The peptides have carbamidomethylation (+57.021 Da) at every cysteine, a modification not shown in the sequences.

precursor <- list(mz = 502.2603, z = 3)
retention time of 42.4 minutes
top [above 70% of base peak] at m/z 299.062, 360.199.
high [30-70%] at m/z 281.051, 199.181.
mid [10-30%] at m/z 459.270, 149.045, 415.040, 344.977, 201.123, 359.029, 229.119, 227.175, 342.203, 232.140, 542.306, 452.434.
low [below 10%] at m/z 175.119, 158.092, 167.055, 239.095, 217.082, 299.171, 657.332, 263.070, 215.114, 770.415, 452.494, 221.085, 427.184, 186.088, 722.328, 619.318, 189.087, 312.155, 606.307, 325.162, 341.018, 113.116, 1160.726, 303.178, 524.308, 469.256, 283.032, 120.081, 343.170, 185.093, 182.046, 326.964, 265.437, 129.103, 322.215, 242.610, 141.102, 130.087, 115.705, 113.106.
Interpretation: LLDISELDM[Oxidation]VGAGR
Assignment confidence: confident, 99%
Alternatives: none
Modifications: oxidation on M9 | From protein: Negative elongation factor A (NELFA, Q9H3P2) | Location: 256-269 | Taxon: Homo sapiens | Measured neutral mass: 1503.759 Da
Fragment assignments: [(158.092, "y1-NH3"), (175.119, "y1"), (186.088, "internal-GAG"), (199.181, "a2"), (215.114, "y2-NH3"), (227.175, "b2"), (232.140, "y2"), (303.178, "y3"), (342.203, "b3"), (343.170, "y4-NH3"), (360.199, "y4"), (459.270, "y5"), (524.308, "b5-H2O"), (542.306, "y6-CH4SO"), (606.307, "y6"), (657.332, "y7-CH4SO"), (770.415, "y8-CH4SO")]

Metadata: The material is from Homo sapiens. The proteins had been digested by trypsin. Fragmentation = HCD.